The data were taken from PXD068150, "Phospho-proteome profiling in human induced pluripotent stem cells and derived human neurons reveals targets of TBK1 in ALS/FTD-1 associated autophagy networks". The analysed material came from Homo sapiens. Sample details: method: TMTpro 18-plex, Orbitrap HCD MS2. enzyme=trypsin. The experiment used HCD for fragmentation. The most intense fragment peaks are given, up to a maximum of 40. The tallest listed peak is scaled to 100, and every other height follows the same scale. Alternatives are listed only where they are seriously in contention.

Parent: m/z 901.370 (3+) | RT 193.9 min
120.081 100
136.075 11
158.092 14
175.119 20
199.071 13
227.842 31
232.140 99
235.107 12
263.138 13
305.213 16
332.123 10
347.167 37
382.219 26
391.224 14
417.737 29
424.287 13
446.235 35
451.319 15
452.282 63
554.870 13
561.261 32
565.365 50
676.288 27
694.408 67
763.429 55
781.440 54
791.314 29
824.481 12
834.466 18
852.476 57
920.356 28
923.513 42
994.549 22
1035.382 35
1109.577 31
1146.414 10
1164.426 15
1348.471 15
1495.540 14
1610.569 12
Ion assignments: 175.119 is y1 | 232.140 is y2 | 347.167 is y3 | 446.235 is y4 | 561.261 is y5 | 676.288 is y6 | 791.314 is y7 | 920.356 is y8 | 1035.382 is y9 | 1164.426 is y10 | 452.282 is b1 | 565.365 is b2 | 694.408 is b3 | 781.440 is b4 | 852.476 is b5 | 923.513 is b6 | 994.549 is b7 | 1109.577 is b8 | 158.092 is y1-NH3 | 1146.414 is y10-H2O | 1348.471 is y12-H3PO4 | 1495.540 is y13-H3PO4 | 1610.569 is y14-H3PO4 | 763.429 is b4-H2O | 834.466 is b5-H2O | 424.287 is a1 | 824.481 is a5 | 120.081 is imm F | 305.213 is whole tag
Peptide candidates:
  [TMTpro]-FLESAAADFS[Phospho]DEDEDDDVDGR | almost certain
Modifications: a TMTpro tag on the N-terminus and phosphorylation on S10; Chemical formula: C103[13C]7H162N25[15N]2O50P; Matched intensity: 84%